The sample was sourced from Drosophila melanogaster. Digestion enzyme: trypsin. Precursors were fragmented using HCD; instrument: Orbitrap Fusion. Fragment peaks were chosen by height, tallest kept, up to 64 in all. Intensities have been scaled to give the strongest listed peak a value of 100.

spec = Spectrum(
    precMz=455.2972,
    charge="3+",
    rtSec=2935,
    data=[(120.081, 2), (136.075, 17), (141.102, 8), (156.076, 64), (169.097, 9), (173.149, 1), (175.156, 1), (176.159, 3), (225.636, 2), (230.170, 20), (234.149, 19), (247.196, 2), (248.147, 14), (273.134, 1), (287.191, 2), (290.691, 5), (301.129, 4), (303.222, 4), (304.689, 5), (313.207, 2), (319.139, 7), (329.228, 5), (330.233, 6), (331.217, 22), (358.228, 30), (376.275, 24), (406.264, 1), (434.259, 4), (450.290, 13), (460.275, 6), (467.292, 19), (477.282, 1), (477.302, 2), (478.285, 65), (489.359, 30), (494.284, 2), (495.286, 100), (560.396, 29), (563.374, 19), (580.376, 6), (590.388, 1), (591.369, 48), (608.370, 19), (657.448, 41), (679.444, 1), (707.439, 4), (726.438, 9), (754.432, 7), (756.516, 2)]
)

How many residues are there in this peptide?
The peptide is 8 residues long.

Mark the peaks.
376.275,y1
489.359,y2
560.396,y3
657.448,y4
329.228,y4++
756.516,y5
358.228,b1
495.286,b2
248.147,b2++
608.370,b3
304.689,b3++
707.439,b4
330.233,a1
467.292,a2
580.376,a3
679.444,a4
141.102,int(PA-CO)
169.097,int(PA)
230.170,intact tag

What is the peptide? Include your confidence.
[+229.1629]-QHIVPALK[+229.1629] [0.99]

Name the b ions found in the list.
b1, b2, b3 and b4.

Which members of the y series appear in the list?
y1, y2, y3, y4 and y5.